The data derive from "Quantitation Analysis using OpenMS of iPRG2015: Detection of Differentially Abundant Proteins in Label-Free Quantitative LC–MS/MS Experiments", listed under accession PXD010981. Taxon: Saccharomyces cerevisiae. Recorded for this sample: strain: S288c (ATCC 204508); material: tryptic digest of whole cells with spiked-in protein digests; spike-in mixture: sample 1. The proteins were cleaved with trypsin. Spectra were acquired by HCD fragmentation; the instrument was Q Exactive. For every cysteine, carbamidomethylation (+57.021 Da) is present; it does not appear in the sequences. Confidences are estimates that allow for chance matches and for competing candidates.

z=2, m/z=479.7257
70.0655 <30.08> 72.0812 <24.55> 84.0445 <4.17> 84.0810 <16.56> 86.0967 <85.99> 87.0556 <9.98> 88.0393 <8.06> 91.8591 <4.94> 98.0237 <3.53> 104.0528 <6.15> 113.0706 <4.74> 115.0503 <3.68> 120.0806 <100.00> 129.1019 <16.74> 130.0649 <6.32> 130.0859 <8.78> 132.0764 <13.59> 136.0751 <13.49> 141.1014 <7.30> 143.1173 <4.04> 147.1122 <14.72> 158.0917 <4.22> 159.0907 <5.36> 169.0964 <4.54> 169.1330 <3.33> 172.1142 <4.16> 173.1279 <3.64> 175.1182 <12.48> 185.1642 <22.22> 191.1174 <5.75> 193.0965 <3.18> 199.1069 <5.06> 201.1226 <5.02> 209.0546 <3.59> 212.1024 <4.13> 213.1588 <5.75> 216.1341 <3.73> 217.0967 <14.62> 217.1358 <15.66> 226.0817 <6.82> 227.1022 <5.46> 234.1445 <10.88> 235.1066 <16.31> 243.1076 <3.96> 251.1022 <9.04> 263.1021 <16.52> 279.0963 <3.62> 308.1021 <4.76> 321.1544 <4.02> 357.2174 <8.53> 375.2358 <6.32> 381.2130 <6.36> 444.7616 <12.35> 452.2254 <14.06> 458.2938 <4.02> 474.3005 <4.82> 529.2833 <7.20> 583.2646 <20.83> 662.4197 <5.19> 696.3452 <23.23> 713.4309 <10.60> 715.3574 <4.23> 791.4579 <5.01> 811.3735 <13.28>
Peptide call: FDLMNYR - near certain
Chemical formula: C43H63N11O12S
Precursor error: -1.0 ppm
Matched intensity: 47%
Bonds covered: 5 of 6
Source protein: AP-1 complex subunit mu-1-I (APM1, Q00776)
Location: 301-307
Precursor neutral mass: 957.437 Da
Peak identities:
imm L/I	86.10
imm N	87.06
imm D	88.04
imm M	104.05
imm F	120.08
imm Y	136.08
y1-NH3	158.09
y1	175.12
a2	235.11
b2	263.10
y2-NH3	321.15
y3	452.23
y4	583.26
y5	696.35
y6	811.37